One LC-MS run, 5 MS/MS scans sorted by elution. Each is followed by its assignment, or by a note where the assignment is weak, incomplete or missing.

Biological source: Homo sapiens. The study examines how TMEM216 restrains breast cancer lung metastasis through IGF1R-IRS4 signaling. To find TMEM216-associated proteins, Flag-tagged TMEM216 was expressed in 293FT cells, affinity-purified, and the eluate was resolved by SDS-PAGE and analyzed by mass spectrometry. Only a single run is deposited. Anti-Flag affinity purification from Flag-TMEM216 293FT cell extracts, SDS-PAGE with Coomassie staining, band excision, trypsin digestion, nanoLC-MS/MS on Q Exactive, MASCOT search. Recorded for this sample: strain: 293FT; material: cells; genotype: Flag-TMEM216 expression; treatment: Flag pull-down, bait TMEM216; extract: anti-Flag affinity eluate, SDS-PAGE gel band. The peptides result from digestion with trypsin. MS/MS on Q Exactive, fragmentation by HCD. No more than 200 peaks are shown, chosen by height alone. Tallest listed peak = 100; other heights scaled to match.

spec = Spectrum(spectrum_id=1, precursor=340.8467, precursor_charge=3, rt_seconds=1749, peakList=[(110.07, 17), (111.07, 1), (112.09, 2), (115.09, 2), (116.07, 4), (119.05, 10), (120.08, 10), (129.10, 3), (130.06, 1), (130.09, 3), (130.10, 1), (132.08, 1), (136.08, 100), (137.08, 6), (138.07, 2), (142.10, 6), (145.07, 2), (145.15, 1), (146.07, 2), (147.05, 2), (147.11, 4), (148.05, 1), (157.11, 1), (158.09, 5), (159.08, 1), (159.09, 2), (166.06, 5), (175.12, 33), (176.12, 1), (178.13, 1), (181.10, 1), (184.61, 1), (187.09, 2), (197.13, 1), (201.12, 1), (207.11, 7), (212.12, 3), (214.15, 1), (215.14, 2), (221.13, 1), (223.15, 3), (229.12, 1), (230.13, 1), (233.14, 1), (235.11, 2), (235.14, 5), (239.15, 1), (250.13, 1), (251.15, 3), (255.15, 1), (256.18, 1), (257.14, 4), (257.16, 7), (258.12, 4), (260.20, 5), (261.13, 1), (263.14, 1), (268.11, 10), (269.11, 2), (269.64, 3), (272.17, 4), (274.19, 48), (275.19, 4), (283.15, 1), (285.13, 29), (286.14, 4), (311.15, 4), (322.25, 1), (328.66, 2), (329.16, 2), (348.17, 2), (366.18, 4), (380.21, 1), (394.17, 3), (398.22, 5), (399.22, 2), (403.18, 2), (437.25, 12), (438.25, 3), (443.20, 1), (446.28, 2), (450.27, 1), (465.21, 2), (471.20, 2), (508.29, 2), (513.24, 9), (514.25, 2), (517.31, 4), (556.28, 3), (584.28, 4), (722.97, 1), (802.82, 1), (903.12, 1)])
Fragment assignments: y1 = 175.12, y2 = 274.19, y3 = 437.25, y4 = 508.29, b2 = 285.13, b3 = 398.22, b4 = 513.24, b5 = 584.28, y1-H2O = 157.11, y1-NH3 = 158.09, y2-H2O = 256.18, y2-NH3 = 257.16, b3-H2O = 380.21, a2 = 257.14, a5 = 556.28, internal ID-CO = 201.12, internal AY-CO = 207.11, internal HI-CO = 223.15, internal ID = 229.12, internal AY = 235.11, internal YV-CO = 235.14, internal HI = 251.15, internal YV = 263.14, internal HID = 366.18, Imm-H = 110.07, Imm-R-NH3 = 112.09, Imm-F = 120.08, Imm-Y = 136.08, Imm-H isotope = 111.07, Imm-Y isotope = 137.08, y1 isotope = 176.12, y2 isotope = 275.19, b2 isotope = 286.14, b3 isotope = 399.22, y3 isotope = 438.25
Putative peptide: FHIDAYVR
Posterior probability: 99%
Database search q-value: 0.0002

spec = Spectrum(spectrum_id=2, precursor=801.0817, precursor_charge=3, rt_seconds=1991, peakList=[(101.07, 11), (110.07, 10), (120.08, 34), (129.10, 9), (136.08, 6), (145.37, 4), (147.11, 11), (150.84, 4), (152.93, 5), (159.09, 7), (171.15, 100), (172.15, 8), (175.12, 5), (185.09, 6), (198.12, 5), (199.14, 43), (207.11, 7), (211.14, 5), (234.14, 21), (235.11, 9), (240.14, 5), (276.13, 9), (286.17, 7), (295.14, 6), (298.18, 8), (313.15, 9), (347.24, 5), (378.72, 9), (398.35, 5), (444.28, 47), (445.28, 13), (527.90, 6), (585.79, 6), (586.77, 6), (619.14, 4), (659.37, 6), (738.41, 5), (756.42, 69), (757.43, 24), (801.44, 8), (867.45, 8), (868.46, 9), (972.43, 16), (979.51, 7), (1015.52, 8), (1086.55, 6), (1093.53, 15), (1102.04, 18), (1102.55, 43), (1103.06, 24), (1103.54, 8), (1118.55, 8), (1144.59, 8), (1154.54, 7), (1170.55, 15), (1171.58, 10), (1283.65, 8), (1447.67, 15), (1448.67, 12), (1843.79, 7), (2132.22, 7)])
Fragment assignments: y1 = 147.11, y2 = 234.14, y4 = 444.28, y6 = 659.37, y7 = 756.42, y7(2+) = 378.72, y21(2+) = 1102.04, b2 = 199.14, b3 = 286.17, b12(2+) = 585.79, b13 = 1283.65, y1-H2O = 129.10, y7-H2O = 738.41, y8-NH3 = 867.45, y21-NH3(2+) = 1093.53, a2 = 171.15, internal PS = 185.09, internal SF-CO = 207.11, internal PL = 211.14, internal SF = 235.11, internal FQ = 276.13, internal QPS-H2O = 295.14, internal PLS = 298.18, internal QPS = 313.15, Imm-Q = 101.07, Imm-F = 120.08, a2 isotope = 172.15, y4 isotope = 445.28, y7 isotope = 757.43, y8-NH3 isotope = 868.46
Putative peptide: VVSSEGGRPSVDLSFQPSQPLSK
Posterior probability: 90%
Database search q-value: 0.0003

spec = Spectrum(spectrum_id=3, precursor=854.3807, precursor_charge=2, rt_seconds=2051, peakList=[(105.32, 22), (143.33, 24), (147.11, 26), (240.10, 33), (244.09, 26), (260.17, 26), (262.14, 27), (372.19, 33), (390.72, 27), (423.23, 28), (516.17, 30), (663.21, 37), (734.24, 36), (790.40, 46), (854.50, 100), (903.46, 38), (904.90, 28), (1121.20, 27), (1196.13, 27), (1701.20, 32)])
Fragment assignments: y1 = 147.11, y2 = 262.14, y7 = 790.40, y8 = 903.46, b2 = 240.10, b4 = 516.17, b5 = 663.21, b6 = 734.24, y3-H2O = 372.19, internal QD = 244.09
Putative peptide: [Gln->pyro-Glu]-QQEM[Oxidation]M[Oxidation]AALTDAIQDK
Posterior probability: 99%
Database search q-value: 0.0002

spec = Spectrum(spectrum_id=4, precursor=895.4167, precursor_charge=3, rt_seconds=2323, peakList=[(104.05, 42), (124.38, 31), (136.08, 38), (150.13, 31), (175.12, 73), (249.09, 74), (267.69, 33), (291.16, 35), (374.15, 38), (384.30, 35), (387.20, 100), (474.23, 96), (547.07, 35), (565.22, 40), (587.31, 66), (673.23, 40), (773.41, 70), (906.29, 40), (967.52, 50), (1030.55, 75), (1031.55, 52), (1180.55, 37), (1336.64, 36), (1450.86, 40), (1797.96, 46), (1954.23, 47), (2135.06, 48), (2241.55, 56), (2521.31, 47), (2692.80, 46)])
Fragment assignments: y1 = 175.12, y3 = 387.20, y4 = 474.23, y5 = 587.31, y7 = 773.41, y10 = 1030.55, b2 = 249.09, Imm-M = 104.05, y10 isotope = 1031.55
Putative peptide: M[Oxidation]TTQSPLNQSSMNAM[Oxidation]GSLSVLSPDR
Posterior probability: 60%
Lower-ranked matches: M[Oxidation]TTQSPLNQSSM[Oxidation]NAMGSLSVLSPDR (prob. 25%)
Localization is not certain.

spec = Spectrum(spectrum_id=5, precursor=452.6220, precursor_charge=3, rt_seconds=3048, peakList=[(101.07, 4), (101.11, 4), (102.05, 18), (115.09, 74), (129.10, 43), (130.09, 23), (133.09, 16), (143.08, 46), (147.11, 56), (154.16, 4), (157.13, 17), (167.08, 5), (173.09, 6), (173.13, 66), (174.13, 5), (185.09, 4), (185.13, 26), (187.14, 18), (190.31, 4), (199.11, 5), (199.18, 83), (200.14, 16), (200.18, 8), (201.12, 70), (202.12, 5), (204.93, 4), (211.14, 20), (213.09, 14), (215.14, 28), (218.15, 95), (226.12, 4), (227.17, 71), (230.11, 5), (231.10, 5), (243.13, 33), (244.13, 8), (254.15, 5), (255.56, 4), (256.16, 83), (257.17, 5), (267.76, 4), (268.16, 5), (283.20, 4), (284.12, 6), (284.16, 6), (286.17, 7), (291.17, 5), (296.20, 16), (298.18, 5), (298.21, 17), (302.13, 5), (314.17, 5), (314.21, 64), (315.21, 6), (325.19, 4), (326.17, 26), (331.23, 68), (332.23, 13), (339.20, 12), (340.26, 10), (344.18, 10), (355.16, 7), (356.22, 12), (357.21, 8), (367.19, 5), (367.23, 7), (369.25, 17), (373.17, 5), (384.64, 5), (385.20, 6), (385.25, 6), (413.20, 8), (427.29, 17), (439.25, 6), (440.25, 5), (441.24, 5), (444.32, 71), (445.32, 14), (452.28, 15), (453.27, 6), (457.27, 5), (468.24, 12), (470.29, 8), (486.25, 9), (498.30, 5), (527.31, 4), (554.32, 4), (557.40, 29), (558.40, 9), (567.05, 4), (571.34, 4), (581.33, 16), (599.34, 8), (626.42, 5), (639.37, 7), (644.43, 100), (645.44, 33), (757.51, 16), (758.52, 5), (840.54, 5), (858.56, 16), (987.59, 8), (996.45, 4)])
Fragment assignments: y1 = 147.11, y2 = 218.15, y3 = 331.23, y4 = 444.32, y5 = 557.40, y6 = 644.43, y7 = 757.51, y8 = 858.56, b2 = 143.08, b3 = 256.16, b4 = 369.25, b6 = 599.34, y1-H2O = 129.10, y1-NH3 = 130.09, y2-H2O = 200.14, y2-NH3 = 201.12, y3-NH3 = 314.21, y6-H2O = 626.42, b6-H2O = 581.33, a2 = 115.09, a6 = 571.34, internal AL-CO = 157.13, internal AL = 185.13, internal TL-CO = 187.14, internal LL-CO = 199.18, internal ET-H2O = 213.09, internal TL = 215.14, internal LL = 227.17, internal ET = 231.10, internal LE = 243.13, internal ALL = 298.21, internal LET-H2O = 326.17, internal LLL = 340.26, internal LET = 344.18, internal LLE = 356.22, internal LLET = 457.27, Imm-K = 101.11, Imm-E = 102.05, internal LL-CO isotope = 200.18, y2-NH3 isotope = 202.12, b3 isotope = 257.17, y3-NH3 isotope = 315.21, y3 isotope = 332.23, y4 isotope = 445.32, y5 isotope = 558.40, y6 isotope = 645.44
Putative peptide: AALLETLSLLLAK
Posterior probability: 99%
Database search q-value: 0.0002